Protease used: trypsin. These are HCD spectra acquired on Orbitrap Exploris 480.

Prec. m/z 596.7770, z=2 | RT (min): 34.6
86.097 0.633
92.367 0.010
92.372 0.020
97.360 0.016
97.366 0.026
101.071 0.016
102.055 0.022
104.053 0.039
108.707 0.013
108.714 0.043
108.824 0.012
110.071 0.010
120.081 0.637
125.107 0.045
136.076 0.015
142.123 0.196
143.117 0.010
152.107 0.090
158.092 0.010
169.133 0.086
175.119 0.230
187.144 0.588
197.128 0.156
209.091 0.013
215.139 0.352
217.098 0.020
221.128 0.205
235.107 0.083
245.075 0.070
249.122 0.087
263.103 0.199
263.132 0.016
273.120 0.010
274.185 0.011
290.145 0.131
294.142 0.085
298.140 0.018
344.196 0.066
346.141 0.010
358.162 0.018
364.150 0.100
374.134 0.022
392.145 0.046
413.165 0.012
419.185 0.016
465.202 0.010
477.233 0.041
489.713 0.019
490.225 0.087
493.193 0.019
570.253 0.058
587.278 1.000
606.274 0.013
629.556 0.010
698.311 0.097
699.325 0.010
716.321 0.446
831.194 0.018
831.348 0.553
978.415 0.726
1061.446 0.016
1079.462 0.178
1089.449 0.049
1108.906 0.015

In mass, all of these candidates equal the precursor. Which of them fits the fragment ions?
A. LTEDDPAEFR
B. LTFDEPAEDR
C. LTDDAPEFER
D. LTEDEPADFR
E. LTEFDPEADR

B, peptide LTFDEPAEDR. The b and y ion matches total 5 for A, 14 for B, 5 for C, 5 for D and 10 for E.

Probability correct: 0.99
Explained peaks: 86.10 immonium L/I, 102.06 immonium E, 120.08 immonium F, 158.09 y1-NH3, 175.12 y1, 187.14 a2, 197.13 b2-H2O, 215.14 b2, 221.13 int TF-CO, 235.11 int FD-CO, 245.08 int DE, 249.12 int TF, 263.10 int FD, 273.12 y2-NH3, 290.15 y2, 294.14 y5^2+, 298.14 int EPA, 344.20 b3-H2O, 346.14 int TFD-H2O, 364.15 int TFD, 374.13 int FDE-H2O, 392.15 int FDE, 413.17 int DEPA, 419.19 y3, 477.23 b4, 489.71 y8^2+, 490.23 y4, 493.19 int TFDE, 570.25 y5-NH3, 587.28 y5, 606.27 b5, 698.31 y6-H2O, 716.32 y6, 831.35 y7, 978.42 y8, 1061.45 y9-H2O, 1079.46 y9